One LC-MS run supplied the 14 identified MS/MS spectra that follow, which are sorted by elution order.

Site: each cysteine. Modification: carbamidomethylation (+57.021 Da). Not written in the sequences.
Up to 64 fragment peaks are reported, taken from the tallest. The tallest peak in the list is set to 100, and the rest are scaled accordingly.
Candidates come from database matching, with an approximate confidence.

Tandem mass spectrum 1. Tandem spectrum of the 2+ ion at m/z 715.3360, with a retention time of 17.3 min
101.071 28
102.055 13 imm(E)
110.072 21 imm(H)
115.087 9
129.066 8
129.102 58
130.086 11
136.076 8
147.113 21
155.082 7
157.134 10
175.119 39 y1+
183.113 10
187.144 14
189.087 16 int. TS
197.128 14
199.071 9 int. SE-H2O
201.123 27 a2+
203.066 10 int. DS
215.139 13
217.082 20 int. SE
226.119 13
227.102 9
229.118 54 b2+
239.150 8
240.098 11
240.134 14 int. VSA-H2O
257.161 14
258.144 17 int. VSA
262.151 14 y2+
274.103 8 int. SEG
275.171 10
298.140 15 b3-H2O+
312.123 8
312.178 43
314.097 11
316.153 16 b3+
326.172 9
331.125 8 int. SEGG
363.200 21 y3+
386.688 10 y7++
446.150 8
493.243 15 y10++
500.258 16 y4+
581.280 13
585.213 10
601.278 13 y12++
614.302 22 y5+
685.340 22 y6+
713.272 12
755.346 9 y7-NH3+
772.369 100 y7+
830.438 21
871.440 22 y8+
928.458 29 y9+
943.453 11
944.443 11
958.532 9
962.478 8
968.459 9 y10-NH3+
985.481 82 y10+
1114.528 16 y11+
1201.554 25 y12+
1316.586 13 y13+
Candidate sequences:
* IDSEGGVSANHTSR: firm
Precursor error: -1.3 ppm

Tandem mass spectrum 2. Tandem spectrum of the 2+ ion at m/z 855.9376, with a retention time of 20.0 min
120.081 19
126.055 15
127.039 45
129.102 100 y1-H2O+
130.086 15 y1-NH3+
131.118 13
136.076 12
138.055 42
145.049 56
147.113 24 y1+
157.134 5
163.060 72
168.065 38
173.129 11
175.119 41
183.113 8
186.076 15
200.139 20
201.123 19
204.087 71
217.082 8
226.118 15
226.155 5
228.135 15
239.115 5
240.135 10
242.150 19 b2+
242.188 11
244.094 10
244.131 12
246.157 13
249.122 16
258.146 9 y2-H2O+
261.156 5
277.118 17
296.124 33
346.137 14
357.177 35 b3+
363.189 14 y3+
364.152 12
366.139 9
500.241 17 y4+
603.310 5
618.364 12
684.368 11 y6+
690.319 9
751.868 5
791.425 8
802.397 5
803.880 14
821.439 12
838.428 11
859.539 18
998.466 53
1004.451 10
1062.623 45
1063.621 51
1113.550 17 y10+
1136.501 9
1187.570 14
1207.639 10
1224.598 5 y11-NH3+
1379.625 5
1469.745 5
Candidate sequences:
* LQDLQGEKDALHSEK: good
Precursor error: +1.3 ppm

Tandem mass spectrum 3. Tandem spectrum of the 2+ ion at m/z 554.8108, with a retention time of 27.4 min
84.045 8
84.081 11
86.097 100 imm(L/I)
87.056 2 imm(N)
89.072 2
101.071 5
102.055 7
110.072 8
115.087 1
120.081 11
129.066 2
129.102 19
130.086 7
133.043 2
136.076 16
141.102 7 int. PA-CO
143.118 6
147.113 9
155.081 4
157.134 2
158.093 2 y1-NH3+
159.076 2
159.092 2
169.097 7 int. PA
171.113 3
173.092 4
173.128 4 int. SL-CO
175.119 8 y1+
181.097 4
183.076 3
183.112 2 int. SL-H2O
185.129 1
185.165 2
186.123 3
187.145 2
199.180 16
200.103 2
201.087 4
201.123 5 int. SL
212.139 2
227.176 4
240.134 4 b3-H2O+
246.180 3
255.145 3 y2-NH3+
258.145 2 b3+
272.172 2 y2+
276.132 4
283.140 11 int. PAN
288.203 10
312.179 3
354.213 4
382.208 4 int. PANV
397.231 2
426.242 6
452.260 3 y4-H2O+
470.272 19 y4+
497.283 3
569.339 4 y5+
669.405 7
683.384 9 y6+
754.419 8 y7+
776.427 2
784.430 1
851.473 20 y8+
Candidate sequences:
* GSLPANVPTPR: firm
Precursor error: +3.1 ppm

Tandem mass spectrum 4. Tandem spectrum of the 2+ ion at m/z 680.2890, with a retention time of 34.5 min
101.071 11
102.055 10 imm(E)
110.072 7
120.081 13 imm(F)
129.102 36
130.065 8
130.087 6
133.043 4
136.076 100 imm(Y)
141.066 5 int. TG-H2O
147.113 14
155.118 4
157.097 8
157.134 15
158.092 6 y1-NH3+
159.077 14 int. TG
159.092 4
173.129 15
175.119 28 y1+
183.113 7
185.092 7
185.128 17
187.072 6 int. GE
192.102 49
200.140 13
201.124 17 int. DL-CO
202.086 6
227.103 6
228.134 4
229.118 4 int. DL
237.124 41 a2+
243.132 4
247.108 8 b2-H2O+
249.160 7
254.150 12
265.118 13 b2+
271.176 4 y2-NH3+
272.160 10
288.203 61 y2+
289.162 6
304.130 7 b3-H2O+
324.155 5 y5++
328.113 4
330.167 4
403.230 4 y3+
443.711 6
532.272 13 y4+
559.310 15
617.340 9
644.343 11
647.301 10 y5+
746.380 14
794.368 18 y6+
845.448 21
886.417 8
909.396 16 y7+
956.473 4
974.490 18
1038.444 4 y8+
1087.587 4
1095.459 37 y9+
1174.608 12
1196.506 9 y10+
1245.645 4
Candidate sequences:
* YTGEDFDEDLR: firm
Precursor error: +0.6 ppm

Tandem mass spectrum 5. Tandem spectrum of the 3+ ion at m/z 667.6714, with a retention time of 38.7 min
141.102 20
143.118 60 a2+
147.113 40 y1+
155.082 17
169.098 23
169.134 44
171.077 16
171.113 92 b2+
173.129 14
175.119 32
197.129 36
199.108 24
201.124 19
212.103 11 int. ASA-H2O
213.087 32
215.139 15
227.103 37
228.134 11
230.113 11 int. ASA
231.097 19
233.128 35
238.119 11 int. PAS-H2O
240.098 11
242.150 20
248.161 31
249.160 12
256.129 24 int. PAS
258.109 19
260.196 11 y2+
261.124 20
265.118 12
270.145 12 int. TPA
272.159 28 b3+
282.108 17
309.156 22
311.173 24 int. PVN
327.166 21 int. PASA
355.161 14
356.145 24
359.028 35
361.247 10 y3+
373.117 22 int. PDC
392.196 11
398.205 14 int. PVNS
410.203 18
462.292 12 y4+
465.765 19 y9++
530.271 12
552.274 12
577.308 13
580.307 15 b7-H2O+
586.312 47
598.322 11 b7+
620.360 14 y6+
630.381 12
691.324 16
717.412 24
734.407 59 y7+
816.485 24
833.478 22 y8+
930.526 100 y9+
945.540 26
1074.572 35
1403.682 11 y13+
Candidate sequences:
* AVTPASAPDCTPVNSATTLK: firm
Precursor error: +2.0 ppm

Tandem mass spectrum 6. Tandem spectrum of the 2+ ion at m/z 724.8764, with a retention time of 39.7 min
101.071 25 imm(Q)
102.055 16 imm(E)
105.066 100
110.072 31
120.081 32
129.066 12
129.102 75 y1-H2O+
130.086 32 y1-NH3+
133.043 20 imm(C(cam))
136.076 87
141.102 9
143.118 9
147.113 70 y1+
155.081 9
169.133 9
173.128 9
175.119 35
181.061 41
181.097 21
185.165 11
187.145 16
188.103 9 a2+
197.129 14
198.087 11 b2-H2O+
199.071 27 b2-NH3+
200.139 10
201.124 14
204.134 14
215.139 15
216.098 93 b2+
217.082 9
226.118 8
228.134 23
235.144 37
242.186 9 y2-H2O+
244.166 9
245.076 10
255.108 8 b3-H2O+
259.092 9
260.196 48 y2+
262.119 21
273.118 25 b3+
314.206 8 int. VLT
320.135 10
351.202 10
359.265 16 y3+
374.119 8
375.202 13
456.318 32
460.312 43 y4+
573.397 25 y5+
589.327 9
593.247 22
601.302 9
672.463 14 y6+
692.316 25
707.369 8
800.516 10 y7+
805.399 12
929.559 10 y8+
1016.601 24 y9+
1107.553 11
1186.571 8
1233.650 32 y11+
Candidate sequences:
* SQGCSEQVLTVLK: firm
Precursor error: +2.9 ppm

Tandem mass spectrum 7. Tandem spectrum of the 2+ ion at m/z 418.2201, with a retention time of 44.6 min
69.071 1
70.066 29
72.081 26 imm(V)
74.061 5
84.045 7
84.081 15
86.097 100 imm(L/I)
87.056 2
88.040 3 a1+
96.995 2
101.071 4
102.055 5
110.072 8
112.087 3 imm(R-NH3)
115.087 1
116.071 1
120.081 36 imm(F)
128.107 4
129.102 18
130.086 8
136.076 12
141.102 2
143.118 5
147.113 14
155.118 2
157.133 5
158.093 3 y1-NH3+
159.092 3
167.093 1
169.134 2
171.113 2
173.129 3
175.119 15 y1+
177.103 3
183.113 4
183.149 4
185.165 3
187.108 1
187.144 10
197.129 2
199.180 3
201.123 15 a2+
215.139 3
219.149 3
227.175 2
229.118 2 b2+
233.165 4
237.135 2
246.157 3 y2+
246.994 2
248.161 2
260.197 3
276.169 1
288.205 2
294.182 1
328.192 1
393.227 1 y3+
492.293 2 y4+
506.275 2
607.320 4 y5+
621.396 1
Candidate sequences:
* DLDVFAR: good
Precursor error: +2.5 ppm

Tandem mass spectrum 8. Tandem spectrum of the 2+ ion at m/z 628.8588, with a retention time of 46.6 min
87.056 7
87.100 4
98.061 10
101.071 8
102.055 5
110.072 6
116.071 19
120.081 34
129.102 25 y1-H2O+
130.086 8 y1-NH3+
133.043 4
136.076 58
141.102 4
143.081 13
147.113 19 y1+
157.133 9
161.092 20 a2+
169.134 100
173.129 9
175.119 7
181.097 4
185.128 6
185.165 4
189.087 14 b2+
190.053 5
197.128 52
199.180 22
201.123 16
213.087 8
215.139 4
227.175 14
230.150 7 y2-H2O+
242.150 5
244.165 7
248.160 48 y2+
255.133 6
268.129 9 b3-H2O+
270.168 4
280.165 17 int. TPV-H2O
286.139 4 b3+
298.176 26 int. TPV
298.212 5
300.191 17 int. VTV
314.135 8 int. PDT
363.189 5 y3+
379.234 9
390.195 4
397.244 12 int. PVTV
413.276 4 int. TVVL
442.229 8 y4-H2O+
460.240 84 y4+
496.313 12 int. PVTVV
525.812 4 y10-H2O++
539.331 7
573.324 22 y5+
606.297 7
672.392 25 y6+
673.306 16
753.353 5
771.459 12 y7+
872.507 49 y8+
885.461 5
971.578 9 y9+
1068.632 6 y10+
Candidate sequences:
* STPVTVVLPDTK: firm
Precursor error: +0.5 ppm

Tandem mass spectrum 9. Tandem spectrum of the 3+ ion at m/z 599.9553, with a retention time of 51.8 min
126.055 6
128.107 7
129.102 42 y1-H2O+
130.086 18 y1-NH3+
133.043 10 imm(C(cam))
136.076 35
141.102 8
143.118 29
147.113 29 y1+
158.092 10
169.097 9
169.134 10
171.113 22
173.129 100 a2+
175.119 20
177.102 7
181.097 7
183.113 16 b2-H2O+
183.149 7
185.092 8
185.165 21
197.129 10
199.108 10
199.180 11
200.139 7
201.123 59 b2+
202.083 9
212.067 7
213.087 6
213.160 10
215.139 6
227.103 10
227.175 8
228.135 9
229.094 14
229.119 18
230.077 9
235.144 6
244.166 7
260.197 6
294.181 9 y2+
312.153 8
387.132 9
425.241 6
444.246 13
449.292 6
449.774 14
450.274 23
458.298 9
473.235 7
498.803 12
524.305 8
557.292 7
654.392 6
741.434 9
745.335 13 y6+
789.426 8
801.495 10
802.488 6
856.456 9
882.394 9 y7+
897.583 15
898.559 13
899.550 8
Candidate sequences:
* SLVTVETDAHGSFCFK: good
Precursor error: +2.1 ppm

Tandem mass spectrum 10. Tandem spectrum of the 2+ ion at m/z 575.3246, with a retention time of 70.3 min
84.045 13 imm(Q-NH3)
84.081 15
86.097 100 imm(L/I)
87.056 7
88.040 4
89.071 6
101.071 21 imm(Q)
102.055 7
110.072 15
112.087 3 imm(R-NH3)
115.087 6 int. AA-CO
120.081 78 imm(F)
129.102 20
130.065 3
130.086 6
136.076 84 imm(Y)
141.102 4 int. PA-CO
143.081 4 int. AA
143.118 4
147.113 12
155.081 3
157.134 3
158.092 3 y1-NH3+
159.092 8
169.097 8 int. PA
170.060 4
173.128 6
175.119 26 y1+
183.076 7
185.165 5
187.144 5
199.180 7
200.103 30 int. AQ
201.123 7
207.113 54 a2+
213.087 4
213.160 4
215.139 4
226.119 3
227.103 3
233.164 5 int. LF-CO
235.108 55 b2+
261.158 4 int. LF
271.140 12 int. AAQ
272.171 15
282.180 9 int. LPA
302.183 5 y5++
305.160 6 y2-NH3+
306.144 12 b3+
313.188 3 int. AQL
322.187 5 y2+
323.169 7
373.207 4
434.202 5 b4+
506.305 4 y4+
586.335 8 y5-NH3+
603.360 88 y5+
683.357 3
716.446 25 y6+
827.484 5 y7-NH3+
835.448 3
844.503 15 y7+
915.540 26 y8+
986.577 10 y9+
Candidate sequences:
* YAAQLPALFR: firm
Precursor error: +0.4 ppm

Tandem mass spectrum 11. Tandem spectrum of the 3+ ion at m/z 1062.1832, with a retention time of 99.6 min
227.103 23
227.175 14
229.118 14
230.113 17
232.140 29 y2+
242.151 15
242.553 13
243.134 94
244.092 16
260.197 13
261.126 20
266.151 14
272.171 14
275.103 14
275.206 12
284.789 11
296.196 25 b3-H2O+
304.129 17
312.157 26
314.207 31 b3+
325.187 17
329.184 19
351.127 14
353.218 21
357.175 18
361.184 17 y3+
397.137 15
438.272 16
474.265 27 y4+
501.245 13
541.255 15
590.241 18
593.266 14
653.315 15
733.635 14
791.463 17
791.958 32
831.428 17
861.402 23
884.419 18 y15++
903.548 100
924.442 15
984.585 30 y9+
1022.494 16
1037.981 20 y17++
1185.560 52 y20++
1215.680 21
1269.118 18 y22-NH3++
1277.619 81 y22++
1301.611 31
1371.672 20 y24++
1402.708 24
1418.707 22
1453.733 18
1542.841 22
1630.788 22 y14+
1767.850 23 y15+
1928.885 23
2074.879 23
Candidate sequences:
* SLLESTPSPVVFCHNDCQEGNILLLEGR: good
Precursor error: -1.6 ppm

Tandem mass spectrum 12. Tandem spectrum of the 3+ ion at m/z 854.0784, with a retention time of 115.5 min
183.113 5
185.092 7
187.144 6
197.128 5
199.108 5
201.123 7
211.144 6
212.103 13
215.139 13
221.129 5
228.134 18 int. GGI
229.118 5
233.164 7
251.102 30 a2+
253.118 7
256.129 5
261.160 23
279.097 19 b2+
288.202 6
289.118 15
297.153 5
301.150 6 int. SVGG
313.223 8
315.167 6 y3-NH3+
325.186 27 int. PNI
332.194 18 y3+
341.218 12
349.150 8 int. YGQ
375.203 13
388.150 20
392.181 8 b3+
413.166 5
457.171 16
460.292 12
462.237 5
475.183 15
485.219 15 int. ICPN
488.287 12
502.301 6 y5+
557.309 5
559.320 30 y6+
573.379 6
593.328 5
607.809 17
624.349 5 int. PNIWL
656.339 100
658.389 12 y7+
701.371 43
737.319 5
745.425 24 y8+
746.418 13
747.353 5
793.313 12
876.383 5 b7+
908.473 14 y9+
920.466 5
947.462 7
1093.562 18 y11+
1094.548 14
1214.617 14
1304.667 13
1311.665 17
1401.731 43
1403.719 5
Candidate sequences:
* DYICPNIWLEYGQYSVGGIGQK: good
Precursor error: +1.2 ppm

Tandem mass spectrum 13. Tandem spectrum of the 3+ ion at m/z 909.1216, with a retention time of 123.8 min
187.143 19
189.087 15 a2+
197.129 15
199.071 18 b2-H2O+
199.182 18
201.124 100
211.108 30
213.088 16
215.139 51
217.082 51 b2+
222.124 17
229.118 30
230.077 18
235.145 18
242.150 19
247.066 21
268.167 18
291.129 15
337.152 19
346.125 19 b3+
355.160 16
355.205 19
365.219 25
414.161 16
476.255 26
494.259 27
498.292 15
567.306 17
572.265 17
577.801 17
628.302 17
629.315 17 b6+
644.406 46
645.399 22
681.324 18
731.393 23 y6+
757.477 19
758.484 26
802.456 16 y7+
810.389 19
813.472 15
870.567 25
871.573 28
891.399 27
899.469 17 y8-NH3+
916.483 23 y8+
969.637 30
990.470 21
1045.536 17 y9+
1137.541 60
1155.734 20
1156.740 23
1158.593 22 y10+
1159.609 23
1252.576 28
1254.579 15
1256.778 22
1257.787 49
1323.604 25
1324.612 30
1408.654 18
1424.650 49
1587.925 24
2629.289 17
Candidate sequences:
* SEELVAEAHNLCTLLENAIQDTVR: good
Precursor error: +1.5 ppm
Probable co-eluting peptide: EVGDGTTSVVIIAAELLK, charge 2, m/z 908.01; its peaks: 229.118: b2+, 870.567: y8+, 969.637: y9+, 1155.734: y11+, 1256.778: y12+

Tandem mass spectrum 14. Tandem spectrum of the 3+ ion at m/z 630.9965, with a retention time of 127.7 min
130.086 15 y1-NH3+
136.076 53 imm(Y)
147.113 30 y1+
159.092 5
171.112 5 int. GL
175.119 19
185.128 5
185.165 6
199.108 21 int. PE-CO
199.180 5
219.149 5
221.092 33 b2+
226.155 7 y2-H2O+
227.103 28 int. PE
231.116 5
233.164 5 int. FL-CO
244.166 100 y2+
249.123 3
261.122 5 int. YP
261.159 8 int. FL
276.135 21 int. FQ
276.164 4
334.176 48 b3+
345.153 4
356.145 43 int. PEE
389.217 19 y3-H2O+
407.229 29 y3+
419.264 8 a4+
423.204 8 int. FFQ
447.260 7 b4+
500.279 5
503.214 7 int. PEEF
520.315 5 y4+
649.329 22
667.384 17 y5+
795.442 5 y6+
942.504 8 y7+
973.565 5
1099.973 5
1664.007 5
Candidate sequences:
* YGLIPEEFFQFLYPK: firm
Precursor error: +3.9 ppm

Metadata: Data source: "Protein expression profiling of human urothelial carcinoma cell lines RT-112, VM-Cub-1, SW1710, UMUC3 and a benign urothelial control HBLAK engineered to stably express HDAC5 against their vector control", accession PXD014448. The specimen is from Homo sapiens. Experimental condition: strain: UM-UC-3; material: cultured cells; genotype: HDAC5 overexpression (lentiviral); health: urothelial carcinoma; medium: DMEM GlutaMAX with 10% fetal calf serum. Proteolysis: trypsin. The mass spectrometer used was Q Exactive, with HCD as the fragmentation method.